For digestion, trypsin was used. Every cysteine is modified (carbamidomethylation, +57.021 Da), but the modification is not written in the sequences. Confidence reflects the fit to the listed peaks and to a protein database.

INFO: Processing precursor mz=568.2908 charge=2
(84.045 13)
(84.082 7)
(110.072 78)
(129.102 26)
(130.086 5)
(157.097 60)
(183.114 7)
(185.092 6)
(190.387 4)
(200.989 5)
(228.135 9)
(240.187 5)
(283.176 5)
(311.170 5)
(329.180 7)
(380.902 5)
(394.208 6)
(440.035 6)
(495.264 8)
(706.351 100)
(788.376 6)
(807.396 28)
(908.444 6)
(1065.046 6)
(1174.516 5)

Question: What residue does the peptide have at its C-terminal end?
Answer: Lysine, K.

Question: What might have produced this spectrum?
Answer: VGATTPNSFNK (prob. 99%)

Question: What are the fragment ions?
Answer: 706.351: y(6) | 157.097: b(2) | 807.396: y(7) | 129.102: a(2) | 228.135: b(3) | 495.264: y(4) | 329.180: b(4) | 84.082: imm K-NH3 | 908.444: y(8) | 311.170: b(4)-H2O | 130.086: y(1)-NH3

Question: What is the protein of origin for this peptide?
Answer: DNA ligase (ligA, A0AAE7P7U8, Helicobacter pylori), residues 62 to 72.

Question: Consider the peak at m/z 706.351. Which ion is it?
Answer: The identity of the m/z 706.351 peak is y(6): the last 6 residues (PNSFNK), charge 1+.